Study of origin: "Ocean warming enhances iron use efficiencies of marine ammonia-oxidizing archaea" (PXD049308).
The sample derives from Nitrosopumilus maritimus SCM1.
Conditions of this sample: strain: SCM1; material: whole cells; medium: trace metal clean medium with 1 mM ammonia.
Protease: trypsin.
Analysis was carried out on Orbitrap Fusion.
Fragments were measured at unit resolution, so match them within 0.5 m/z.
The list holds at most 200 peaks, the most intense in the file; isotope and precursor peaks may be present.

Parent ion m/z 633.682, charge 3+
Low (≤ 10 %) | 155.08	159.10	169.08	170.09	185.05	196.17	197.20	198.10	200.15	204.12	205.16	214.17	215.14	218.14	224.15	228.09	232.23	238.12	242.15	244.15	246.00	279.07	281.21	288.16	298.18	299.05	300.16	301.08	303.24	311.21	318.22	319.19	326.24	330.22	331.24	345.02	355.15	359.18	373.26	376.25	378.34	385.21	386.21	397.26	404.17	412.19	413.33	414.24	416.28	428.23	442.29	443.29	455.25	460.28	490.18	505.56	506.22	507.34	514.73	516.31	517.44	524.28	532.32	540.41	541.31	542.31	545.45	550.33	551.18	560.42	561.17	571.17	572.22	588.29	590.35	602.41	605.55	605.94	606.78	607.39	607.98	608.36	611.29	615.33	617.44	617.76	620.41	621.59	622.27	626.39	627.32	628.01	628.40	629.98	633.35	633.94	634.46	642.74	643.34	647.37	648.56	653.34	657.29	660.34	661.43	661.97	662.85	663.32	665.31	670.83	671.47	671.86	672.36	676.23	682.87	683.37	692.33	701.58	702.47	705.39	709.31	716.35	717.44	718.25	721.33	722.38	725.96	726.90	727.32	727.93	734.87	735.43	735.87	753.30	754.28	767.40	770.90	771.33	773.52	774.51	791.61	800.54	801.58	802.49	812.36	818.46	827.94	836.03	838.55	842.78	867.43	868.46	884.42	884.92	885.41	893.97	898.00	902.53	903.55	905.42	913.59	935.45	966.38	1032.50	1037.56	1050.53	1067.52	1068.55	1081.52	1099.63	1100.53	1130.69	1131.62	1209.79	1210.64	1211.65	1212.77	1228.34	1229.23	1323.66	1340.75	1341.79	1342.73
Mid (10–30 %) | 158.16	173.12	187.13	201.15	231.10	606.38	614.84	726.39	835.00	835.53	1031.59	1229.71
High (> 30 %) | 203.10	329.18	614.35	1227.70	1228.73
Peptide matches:
* MVSLQIPVEELDELRK (confident, 99%)
Modified residues: none
Chemical formula: C83H143N21O27S
Intensity explained: 33%
Bond coverage: 11 of 15
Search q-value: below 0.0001
Species: Nitrosopumilus maritimus
Precursor neutral mass: 1898.024 Da
Annotation:
| m/z | ion |
|---|---|
| 416.28 | y3 |
| 545.45 | y4 |
| 660.34 | y5 |
| 773.52 | y6 |
| 902.53 | y7 |
| 1031.59 | y8 |
| 516.31 | y8 2+ |
| 1130.69 | y9 |
| 1227.70 | y10 |
| 614.35 | y10 2+ |
| 1340.75 | y11 |
| 670.83 | y11 2+ |
| 791.61 | y13 2+ |
| 835.00 | y14 2+ |
| 231.10 | b2 |
| 318.22 | b3 |
| 300.16 | b3-H2O |
| 541.31 | b5-H2O |
| 203.10 | a2 |
| 726.39 | y12-NH3 2+ or y12-H2O 2+ |
| 1032.50 | y8 13C |
| 1131.62 | y9 13C |
| 1341.79 | y11 13C |